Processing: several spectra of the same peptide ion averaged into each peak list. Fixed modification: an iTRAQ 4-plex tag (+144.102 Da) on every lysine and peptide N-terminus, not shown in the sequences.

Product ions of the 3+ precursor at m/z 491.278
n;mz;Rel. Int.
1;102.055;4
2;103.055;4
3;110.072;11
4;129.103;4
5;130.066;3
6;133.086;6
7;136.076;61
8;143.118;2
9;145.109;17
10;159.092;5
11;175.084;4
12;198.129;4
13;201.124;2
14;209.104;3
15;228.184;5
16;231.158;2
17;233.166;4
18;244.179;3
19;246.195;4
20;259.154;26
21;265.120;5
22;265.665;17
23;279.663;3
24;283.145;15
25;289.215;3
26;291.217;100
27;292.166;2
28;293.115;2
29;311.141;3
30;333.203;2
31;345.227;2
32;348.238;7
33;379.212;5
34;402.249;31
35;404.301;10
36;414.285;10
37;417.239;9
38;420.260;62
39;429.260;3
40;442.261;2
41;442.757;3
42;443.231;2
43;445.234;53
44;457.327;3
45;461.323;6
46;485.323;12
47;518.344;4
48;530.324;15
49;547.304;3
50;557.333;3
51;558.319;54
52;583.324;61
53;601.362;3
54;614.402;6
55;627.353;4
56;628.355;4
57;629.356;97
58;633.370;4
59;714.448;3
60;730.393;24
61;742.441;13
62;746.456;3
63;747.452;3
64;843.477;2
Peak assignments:
m/z 291.217: y1 +K
m/z 420.260: y2 +E
m/z 583.324: y3 +Y
m/z 292.166: y3^2+
m/z 730.393: y4 +F
m/z 843.477: y5 +I
m/z 259.154: b1 +N
m/z 445.234: b2 +W
m/z 558.319: b3 +I
m/z 629.356: b4 +A
m/z 742.441: b5 +I
m/z 402.249: y2-H2O
m/z 231.158: a1
m/z 417.239: a2
m/z 530.324: a3
m/z 601.362: a4
m/z 714.448: a5
m/z 265.120: int(YE-CO)
m/z 283.145: int(FY-CO)
m/z 293.115: int(YE)
m/z 311.141: int(FY)
m/z 102.055: imm(E)
m/z 136.076: imm(Y)
m/z 159.092: imm(W)
m/z 145.109: intact tag
Proposed sequence: NWIAIFYEK
Certainty: 0.99
Chemical formula: C67[13C]6H106N14[15N]2O16
Share of listed intensity explained: 78%
Bonds covered: 8 of 8

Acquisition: The sample was taken from Plasmodium falciparum. Ions fragmented via HCD.